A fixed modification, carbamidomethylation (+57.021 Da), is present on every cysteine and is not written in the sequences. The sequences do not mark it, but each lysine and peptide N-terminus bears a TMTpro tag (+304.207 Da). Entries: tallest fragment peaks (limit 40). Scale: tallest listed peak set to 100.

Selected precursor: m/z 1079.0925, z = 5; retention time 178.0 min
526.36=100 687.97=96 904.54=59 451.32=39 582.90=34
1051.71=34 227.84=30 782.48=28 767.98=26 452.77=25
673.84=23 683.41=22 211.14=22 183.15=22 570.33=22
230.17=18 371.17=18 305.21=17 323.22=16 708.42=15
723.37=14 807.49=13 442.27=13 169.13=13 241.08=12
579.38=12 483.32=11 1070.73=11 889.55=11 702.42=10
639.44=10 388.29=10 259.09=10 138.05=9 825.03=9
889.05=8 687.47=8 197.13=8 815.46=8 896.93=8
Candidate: HQIVTM(+15.99)SNDVSEEES(+79.97)EEEEEDS(+79.97)DEEEVELCPILPAKK
Confidence: tentative
Could also be: HQIVTM(+15.99)SNDVS(+79.97)EEESEEEEEDS(+79.97)DEEEVELCPILPAKK, doubtful; HQIVTM(+15.99)SNDVS(+79.97)EEES(+79.97)EEEEEDSDEEEVELCPILPAKK, doubtful
The fragments leave the site open.
Protein match: Nucleoplasmin-3 (NPM3, O75607)
Position in protein: 137-173
Interpreted peaks under the best match:
526.36=100[y4²⁺] 687.97=96[y7²⁺] 904.54=59[?] 451.32=39[y1] 582.90=34[y5²⁺]
1051.71=34[y4] 227.84=30[?] 782.48=28[b4] 767.98=26[y8²⁺] 452.77=25[?]
673.84=23[b9²⁺] 683.41=22[b3] 211.14=22[int PI] 183.15=22[int PI-CO] 570.33=22[b2]
230.17=18[?] 371.17=18[int LCP] 305.21=17[intact tag] 323.22=16[?] 708.42=15[?]
723.37=14[b10²⁺] 807.49=13[?] 442.27=13[b1] 169.13=13[?] 241.08=12[int EE-H2O]
579.38=12[?] 483.32=11[?] 1070.73=11[?] 889.55=11[y10²⁺ M+1] 702.42=10[?]
639.44=10[y6²⁺] 388.29=10[?] 259.09=10[int EE] 138.05=9[?] 825.03=9[?]
889.05=8[y10²⁺] 687.47=8[?] 197.13=8[?] 815.46=8[?] 896.93=8[?]

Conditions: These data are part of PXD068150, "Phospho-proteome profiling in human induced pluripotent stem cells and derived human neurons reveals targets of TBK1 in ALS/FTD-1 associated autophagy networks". The origin of the sample is Homo sapiens. The sample: method: TMTpro 18-plex, Orbitrap HCD MS2. The enzyme used for digestion was trypsin. For these spectra the fragmentation method was HCD.